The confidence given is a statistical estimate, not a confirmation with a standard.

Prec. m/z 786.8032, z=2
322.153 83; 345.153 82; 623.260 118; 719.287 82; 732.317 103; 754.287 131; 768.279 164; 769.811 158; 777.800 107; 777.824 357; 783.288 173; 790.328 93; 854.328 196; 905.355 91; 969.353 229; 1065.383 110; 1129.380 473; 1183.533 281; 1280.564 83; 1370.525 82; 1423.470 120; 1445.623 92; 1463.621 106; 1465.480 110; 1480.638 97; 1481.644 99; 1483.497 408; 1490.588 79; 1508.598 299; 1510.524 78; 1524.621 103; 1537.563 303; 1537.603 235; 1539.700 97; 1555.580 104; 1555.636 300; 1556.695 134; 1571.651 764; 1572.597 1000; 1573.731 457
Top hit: WGTVC[Carbamidomethyl]DAC[Carbamidomethyl]WDM[Oxidation]R
Confidence in the match: 99%
PTMs: carbamidomethylation on C5, carbamidomethylation on C8 and oxidation on M11 | Theoretical neutral mass: 1571.5956 Da | Precursor mass error: -2.4 ppm | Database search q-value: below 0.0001 | Precursor neutral mass: 1571.592 Da
Peak annotations: y2 322.15; b3 345.15; y4 623.26; b6 719.29; prec-H2O^2 777.80; y5 783.29; b7 790.33; y6 854.33; y7-CH4SO 905.36; y7 969.35; y8-CH4SO 1065.38; y8 1129.38; prec 1572.60

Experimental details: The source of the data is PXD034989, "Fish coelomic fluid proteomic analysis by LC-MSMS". Digestion of the proteins employed trypsin. Instrument: timsTOF Pro.